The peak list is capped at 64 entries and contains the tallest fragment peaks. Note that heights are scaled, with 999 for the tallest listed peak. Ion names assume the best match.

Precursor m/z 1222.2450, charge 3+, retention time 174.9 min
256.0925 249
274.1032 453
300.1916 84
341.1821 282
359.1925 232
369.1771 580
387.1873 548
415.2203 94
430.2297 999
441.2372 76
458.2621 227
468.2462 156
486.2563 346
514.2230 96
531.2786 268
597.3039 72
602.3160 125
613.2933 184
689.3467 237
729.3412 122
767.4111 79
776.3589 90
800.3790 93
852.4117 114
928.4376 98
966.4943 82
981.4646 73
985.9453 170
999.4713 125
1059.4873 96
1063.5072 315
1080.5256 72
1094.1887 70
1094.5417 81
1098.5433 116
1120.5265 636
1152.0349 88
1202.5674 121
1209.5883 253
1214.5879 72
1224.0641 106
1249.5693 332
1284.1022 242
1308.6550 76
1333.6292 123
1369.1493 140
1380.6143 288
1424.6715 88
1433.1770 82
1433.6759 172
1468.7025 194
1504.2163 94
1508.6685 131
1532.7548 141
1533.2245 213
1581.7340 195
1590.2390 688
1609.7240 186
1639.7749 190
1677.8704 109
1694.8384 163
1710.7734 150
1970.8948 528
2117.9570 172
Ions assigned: 256.0925 b3-H2O | 274.1032 b3 | 300.1916 int SLV | 359.1925 a4 | 369.1771 b4-H2O | 387.1873 b4 | 415.2203 int DSLV | 430.2297 y4 | 458.2621 a5 | 468.2462 b5-H2O | 486.2563 b5 | 531.2786 y5 | 602.3160 y6 | 689.3467 y7 | 852.4117 y8 | 981.4646 b11-NH3 | 985.9453 y18++ | 1059.4873 y19++ | 1063.5072 y10 | 1080.5256 b12-NH3 | 1120.5265 y11 | 1249.5693 y12 | 1380.6143 y13 | 1424.6715 y25-H2O++ | 1433.6759 y25++ | 1508.6685 y14 | 1533.2245 y28++ | 1581.7340 y29-NH3++ | 1590.2390 y29++ | 1609.7240 y15 | 1639.7749 y30++ | 1694.8384 b16 | 1710.7734 y16 | 1970.8948 y18 | 2117.9570 y19
Suggested sequence: ADSLVNGAAQAVYTK(cm)FPYTTQMEGPNYSATPEGK [likely]
Neutral mass: 3663.713 Da

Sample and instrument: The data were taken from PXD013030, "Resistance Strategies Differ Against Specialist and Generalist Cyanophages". Sample conditions: organism: Synechococcus; treatment: cyanophage infection. Proteins were cut into peptides with trypsin. Spectra from Q Exactive, fragmentation method HCD.